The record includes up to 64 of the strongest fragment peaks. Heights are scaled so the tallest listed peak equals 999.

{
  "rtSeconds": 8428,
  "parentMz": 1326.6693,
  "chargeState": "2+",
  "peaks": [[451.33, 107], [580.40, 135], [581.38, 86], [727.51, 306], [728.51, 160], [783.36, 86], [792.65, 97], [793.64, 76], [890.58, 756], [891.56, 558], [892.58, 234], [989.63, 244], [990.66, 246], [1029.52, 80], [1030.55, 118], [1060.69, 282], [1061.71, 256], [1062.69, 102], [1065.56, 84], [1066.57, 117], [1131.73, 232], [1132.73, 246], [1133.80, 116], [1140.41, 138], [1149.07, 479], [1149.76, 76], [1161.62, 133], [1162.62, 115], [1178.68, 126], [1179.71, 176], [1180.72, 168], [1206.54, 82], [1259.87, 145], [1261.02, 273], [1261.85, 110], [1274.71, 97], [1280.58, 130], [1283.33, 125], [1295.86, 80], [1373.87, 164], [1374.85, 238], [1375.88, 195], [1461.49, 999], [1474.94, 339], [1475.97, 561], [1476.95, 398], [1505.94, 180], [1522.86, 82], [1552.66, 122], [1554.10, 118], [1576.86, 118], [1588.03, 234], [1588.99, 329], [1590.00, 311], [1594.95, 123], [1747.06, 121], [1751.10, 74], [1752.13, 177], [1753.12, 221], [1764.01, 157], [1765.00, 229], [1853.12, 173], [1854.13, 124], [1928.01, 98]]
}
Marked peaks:
451.33: y1+
580.40: y2+
727.51: y3+
728.51: y3+ 13C
783.36: b7-H2O+
890.58: y4+
989.63: y5+
1060.69: y6+
1065.56: b9+
1131.73: y7+
1161.62: b10-NH3+
1162.62: b10-NH3+ 13C
1178.68: b10+
1259.87: y8+
1373.87: y9+
1474.94: y10+
1588.03: y11+
1751.10: y12+
Peptide: ELDPTNMTYITNQAAVYFEK[TMTpro]
Assignment confidence: 0.99
Other contenders: none found
Mods: a TMTpro tag on K20
Theoretical neutral mass: 2651.3114 Da
Error: +4.8 ppm
Matched intensity: 28%
Backbone bonds with an ion: 12 of 19
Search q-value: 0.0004
Source protein: Stress-induced-phosphoprotein 1 (STIP1, P31948)
Residues: 253-272
Organism: Homo sapiens
Measured neutral mass: 2651.324 Da
Order not shown by the fragments: E1-T8

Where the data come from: Organism of origin: Homo sapiens. The study maps protein targets of stereochemically defined, alkyne-tagged tryptoline acrylamide electrophiles (stereoprobes) in human cancer cells. It combines protein-directed and cysteine-directed activity-based protein profiling of compound-treated cells. Each run appears to combine several compound treatments in one multiplexed sample. Sample conditions: strain: Ramos; material: cells. The protease used was trypsin. Fragment ions were generated by CID. The fragment scans are low resolution (about ±0.5 m/z).